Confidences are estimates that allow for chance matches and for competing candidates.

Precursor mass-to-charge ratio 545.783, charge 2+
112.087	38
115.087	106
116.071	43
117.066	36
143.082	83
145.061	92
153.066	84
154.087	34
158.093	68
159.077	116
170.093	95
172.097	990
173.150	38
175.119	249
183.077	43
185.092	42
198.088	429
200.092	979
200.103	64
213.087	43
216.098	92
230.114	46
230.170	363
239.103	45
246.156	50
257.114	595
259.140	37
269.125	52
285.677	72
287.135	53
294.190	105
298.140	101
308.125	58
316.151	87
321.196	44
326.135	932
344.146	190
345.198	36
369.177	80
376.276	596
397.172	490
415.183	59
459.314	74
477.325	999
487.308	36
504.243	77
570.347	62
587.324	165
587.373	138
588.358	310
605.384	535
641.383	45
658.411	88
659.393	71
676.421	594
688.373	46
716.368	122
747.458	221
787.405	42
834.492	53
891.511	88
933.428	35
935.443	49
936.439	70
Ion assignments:
y1 +R: 175.119
y4 +EAE: 504.243
b3 +[TMT6plex]-LED: 587.324
b4 +E: 716.368
b5 +A: 787.405
y1-NH3: 158.093
y2-NH3: 287.135
a4: 688.373
imm. R-NH3: 112.087
cleaved tag: 230.170
Peptide: [TMT6plex]-LEDEAER
ID confidence: 0.90
Mods: a TMT 6/10/11-plex tag on the N-terminus; Chemical formula: C42[13C]4H76N11[15N]O18; Monoisotopic mass: 1089.5505 Da; Intensity explained: 10%; Protein match: IP09724p (Dmel\CG15877, Q9W019); Neutral mass: 1089.551 Da

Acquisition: Sample source (organism): Drosophila melanogaster. The sample: extract: iPOND streptavidin pull-down of EdU-labelled nascent chromatin; multiplexed conditions: EdU pulse and thymidine chase replicates. Cleavage enzyme: trypsin. MS/MS fragmentation: HCD.